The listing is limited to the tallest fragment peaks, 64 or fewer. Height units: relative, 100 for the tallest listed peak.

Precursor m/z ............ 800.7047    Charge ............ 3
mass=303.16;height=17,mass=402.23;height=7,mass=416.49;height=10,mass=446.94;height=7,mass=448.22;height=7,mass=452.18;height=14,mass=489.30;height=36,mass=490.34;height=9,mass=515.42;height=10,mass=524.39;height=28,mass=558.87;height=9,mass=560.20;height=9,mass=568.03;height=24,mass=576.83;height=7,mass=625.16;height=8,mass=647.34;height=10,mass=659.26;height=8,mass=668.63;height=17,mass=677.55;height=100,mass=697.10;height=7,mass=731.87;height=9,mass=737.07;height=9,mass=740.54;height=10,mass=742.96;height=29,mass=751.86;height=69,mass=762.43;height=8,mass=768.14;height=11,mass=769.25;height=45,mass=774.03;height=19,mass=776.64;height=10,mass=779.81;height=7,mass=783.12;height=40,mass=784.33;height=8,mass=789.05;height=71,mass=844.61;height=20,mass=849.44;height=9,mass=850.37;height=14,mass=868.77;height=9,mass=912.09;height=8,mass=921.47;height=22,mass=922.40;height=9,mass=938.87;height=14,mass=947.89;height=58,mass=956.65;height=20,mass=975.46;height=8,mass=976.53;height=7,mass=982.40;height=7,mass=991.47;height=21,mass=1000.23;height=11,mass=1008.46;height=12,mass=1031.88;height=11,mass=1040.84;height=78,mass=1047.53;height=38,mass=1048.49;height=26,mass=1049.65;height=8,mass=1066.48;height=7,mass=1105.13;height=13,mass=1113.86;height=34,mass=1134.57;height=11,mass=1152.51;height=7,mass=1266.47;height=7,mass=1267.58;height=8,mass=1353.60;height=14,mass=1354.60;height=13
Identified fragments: [(303.16, "y2"), (402.23, "y3"), (489.30, "y4"), (560.20, "y5"), (647.34, "y6"), (762.43, "y7"), (849.44, "y8"), (1047.53, "y10"), (524.39, "y10²⁺"), (1134.57, "y11"), (568.03, "y11²⁺"), (697.10, "y14²⁺"), (740.54, "y15²⁺"), (448.22, "b2"), (850.37, "b6"), (921.47, "b7"), (1008.46, "b8"), (1152.51, "b10"), (576.83, "b10²⁺"), (1266.47, "b11"), (1353.60, "b12"), (677.55, "b12²⁺"), (776.64, "b14²⁺"), (956.65, "b18²⁺"), (1000.23, "b19²⁺"), (1113.86, "b21²⁺"), (558.87, "y11-H2O²⁺"), (659.26, "y13-H2O²⁺"), (912.09, "b17-H2O²⁺"), (668.63, "y13²⁺ or b12-H2O²⁺"), (490.34, "y4 isotope"), (922.40, "b7 isotope"), (1048.49, "y10 isotope"), (1354.60, "b12 isotope")]
Suggested sequence: (+229.16)-MSPM(+15.99)GTASGSNSPTSDSASVQR, probability 90%; alternatively (+229.16)-M(+15.99)SPMGTASGSNSPTSDSASVQR, probability 5%
Calculated mass: 2399.0896 Da
Precursor error: +1.1 ppm
Source protein: AN1-type zinc finger protein 5 (ZFAND5, O76080)
Species: Homo sapiens
Neutral mass: 2399.092 Da

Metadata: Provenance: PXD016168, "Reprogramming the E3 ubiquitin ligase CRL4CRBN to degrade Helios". The analysed material came from Homo sapiens. Sample conditions: run type: fraction series; strain: Jurkat; material: cells; health: T-cell acute lymphoblastic leukemia cell line; time: 4 hours; tmt channels: vehicle (DMSO) x3, ALV1 1 µM, ALV2 1 µM; fraction: 6. Proteins were subjected to digestion with trypsin. Acquisition details: instrument Orbitrap Fusion Lumos, fragmentation CID. Low-resolution MS/MS; allow 0.5 m/z on fragment masses.